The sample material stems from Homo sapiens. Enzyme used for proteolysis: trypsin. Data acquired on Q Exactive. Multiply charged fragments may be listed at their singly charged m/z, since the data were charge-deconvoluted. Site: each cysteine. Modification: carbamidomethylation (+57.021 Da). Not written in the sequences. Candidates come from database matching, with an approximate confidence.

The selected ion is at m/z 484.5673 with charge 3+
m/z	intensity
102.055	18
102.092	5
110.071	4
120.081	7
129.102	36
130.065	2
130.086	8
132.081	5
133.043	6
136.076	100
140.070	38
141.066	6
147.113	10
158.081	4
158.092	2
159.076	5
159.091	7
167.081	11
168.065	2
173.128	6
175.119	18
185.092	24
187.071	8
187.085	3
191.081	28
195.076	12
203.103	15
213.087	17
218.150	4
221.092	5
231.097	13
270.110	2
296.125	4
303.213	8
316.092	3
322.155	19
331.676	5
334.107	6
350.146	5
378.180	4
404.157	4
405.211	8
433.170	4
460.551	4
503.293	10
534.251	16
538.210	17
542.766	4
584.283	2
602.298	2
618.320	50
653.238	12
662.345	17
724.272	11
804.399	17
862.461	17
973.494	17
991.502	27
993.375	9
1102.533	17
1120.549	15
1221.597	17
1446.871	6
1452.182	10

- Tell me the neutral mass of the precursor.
  1450.680 Da, found by subtracting 1.00728 from the m/z and multiplying the difference by 3.

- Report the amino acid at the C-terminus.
  Arginine [R].

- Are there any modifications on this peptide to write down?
  Nope.

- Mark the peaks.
  175.119  y1
405.211  y3
534.251  y4
662.345  y5
331.676  y5^2+
862.461  y7
991.502  y8
1120.549  y9
1221.597  y10
231.097  b2
158.092  y1-NH3
973.494  y8-H2O
1102.533  y9-H2O
602.298  y10-H2O^2+
213.087  b2-H2O
102.055  a1
203.103  a2

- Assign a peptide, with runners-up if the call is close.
  #1 ETTEESIKETER 99%

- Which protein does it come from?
  Guanine deaminase (GDA, Q9Y2T3), residues 182 to 193.

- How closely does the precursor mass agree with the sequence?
  Referenced to the computed m/z of 484.5669, the error is +0.9 ppm.

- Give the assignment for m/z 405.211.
  The peak at m/z 405.211 comes from y3, that is, the last 3 residues (TER), charge 1+.

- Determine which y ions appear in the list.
  y1, y3, y4, y5, y7, y8, y9 and y10.